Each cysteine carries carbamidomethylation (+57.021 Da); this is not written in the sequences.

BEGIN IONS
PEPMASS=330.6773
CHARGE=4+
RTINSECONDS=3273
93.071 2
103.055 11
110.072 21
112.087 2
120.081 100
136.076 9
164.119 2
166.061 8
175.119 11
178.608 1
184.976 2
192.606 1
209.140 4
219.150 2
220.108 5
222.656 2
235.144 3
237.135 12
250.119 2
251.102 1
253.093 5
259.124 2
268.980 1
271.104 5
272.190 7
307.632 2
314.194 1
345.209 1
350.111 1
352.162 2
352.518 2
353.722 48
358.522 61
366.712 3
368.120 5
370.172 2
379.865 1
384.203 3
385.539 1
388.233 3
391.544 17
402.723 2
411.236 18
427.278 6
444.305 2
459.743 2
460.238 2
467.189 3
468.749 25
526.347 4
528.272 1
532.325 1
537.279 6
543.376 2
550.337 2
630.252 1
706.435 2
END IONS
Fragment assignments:
m/z 175.12: y1
m/z 444.31: y3
m/z 222.66: y3(2+)
m/z 543.38: y4
m/z 272.19: y4(2+)
m/z 706.44: y5
m/z 353.72: y5(2+)
m/z 411.24: y6(2+)
m/z 468.75: y7(2+)
m/z 537.28: y8(2+)
m/z 358.52: y8(3+)
m/z 391.54: y9(3+)
m/z 384.20: b3
m/z 192.61: b3(2+)
m/z 250.12: b4(2+)
m/z 307.63: b5(2+)
m/z 314.19: y2-NH3
m/z 427.28: y3-NH3
m/z 526.35: y4-NH3
m/z 345.21: y5-NH3(2+)
m/z 402.72: y6-NH3(2+)
m/z 459.74: y7-H2O(2+)
m/z 460.24: y7-NH3(2+)
m/z 528.27: y8-H2O(2+)
m/z 219.15: a2
m/z 209.14: internal-VH-CO
m/z 237.14: internal-VH
m/z 253.09: internal-HD
m/z 352.16: internal-VHD
m/z 368.12: internal-HDN[+0.9840]
m/z 467.19: internal-VHDN[+0.9840]
m/z 532.33: internal-YVIR
m/z 110.07: imm H
m/z 112.09: imm R-NH3
m/z 120.08: imm F
m/z 136.08: imm Y
Possible peptides:
1. FVHDN[+0.9840]YVIRR	0.99
Modified residues: deamidation on N5; Molecular formula: C60H90N18O16; Theoretical neutral mass: 1318.6782 Da; Explained intensity: 87%; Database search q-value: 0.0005; Source protein: Carbamoyl-phosphate synthase [ammonia], mitochondrial (Cps1, Q8C196)

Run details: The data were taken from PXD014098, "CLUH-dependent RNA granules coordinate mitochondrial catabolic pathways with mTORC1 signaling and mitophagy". The specimen is from Mus musculus. Sample conditions: material: primary hepatocytes; genotype: liver-specific Cluh knockout. The proteins had been digested by trypsin. Instrument used: Q Exactive. Fragmentation used: HCD.